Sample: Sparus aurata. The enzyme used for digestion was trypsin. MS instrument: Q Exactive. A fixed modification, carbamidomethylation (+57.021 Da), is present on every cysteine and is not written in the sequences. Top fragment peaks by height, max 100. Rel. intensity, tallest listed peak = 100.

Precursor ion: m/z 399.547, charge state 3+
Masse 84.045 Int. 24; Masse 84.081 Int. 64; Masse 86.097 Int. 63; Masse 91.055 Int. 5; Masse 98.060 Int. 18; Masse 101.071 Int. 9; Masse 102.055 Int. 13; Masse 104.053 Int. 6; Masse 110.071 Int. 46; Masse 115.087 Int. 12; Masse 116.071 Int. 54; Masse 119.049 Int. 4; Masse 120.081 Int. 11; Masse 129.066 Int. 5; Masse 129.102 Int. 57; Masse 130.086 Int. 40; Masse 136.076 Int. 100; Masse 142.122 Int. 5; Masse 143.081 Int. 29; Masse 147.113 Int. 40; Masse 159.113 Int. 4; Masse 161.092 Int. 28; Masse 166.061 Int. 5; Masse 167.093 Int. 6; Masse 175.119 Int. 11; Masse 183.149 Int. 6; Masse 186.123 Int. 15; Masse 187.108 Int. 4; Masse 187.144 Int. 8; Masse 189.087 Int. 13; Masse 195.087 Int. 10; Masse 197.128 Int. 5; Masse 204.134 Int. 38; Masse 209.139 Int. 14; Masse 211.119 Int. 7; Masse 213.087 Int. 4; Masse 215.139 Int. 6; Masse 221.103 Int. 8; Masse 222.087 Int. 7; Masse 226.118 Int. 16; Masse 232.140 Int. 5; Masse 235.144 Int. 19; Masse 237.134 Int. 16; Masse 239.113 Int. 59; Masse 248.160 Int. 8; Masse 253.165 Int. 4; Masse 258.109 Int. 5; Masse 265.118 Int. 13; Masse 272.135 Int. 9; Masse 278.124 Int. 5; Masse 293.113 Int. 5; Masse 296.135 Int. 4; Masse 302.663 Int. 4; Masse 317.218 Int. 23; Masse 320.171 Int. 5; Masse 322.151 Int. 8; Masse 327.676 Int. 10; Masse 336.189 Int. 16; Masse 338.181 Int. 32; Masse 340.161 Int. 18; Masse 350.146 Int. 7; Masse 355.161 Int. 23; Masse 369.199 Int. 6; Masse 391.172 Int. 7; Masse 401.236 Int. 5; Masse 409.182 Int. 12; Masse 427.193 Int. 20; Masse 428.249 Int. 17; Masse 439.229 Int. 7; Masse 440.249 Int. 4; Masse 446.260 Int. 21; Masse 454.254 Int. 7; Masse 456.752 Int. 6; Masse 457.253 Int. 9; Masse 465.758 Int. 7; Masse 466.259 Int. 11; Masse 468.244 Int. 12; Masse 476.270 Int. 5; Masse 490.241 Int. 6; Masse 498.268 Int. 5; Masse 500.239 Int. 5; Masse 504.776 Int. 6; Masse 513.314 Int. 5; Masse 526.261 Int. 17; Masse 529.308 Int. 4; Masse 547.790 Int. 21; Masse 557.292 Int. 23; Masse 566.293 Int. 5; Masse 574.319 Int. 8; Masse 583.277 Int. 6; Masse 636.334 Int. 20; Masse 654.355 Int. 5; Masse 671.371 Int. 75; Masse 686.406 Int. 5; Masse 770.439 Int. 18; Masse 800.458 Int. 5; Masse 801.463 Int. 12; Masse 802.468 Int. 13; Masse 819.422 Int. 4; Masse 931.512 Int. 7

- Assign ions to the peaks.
  y(1) +K (147.113) | y(2) +G (204.134) | y(3) +L (317.218) | y(3)²⁺ (159.113) | y(4) +E (446.260) | y(5) +Q (574.319) | y(6) +P (671.371) | y(6)²⁺ (336.189) | y(7) +V (770.439) | y(8)²⁺ +H (454.254) | y(9)²⁺ +T (504.776) | b(2) +ST (189.087) | b(4) +TH (427.193) | b(5) +V (526.261) | y(1)-H2O (129.102) | y(1)-NH3 (130.086) | y(2)-H2O (186.123) | y(2)-NH3 (187.108) | y(4)-H2O (428.249) | y(5)-NH3 (557.292) | y(6)-NH3²⁺ (327.676) | b(4)-H2O (409.182) | a(2) (161.092) | a(5) (498.268) | internal THV-H2O (320.171) | internal TTH-H2O (322.151) | internal THV (338.181) | internal TTH (340.161) | internal PQE (355.161) | internal TTHV (439.229) | internal PQEL (468.244) | immonium E-H2O (84.045) | immonium K-NH3 (84.081) | immonium L/I (86.097) | immonium Q (101.071) | immonium E (102.055) | immonium H (110.071)

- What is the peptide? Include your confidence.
  STTHVPQELGK
Certainty: high, 99%

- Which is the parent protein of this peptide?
  CAAX prenyl protease (ZMPSTE24, A0A671TXU1), residues 42 to 52.